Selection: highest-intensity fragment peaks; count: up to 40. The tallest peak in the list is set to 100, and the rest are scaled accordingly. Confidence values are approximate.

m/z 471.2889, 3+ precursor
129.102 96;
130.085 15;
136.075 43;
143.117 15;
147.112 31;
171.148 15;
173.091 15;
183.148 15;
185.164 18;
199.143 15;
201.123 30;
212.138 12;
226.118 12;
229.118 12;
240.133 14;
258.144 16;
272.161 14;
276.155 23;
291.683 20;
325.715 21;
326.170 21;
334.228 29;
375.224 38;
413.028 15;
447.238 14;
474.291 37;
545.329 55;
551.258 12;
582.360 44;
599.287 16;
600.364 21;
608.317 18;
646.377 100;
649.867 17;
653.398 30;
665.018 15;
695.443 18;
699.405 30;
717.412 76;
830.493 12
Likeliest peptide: KKPIDIATAVVEK, 0.99
PTMs: none | Molecular formula: C64H114N16O19 | Error: +0.2 ppm | Matched intensity: 69% | Bond coverage: 9 of 12 | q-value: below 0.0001 | Protein match: Arginine--tRNA ligase (argS, A0ABV1DBB9) | Residues: 53-65 | Precursor neutral mass: 1410.845 Da | Residues the ladder does not order: P3-D5
Marked peaks: 147.112 y1, 276.155 y2, 375.224 y3, 474.291 y4, 545.329 y5, 646.377 y6, 717.412 y7, 830.493 y8, 129.102 b2(2+), 582.360 b5, 291.683 b5(2+), 695.443 b6, 130.085 y1-17, 258.144 y2-18, 699.405 y7-18, 171.148 internal-VV-28, 173.091 internal-AT, 199.143 internal-VV, 201.123 internal-ID-28, 229.118 internal-ID, 272.161 internal-TAV, 326.170 internal-PID

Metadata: Study of urolithin metabolism by gut Enterocloster species. Cultures of E. asparagiformis, E. citroniae and E. pacaense were treated with urolithin M6 or DMSO vehicle, and untargeted proteomics was used to find proteins induced by the urolithin, leading to a 10-hydroxy urolithin dehydroxylase operon (uxd). Conditions of this sample: material: cell lysate; treatment: vehicle (DMSO); time: 4 h. The peptides result from digestion with trypsin. MS/MS acquired on Orbitrap Fusion.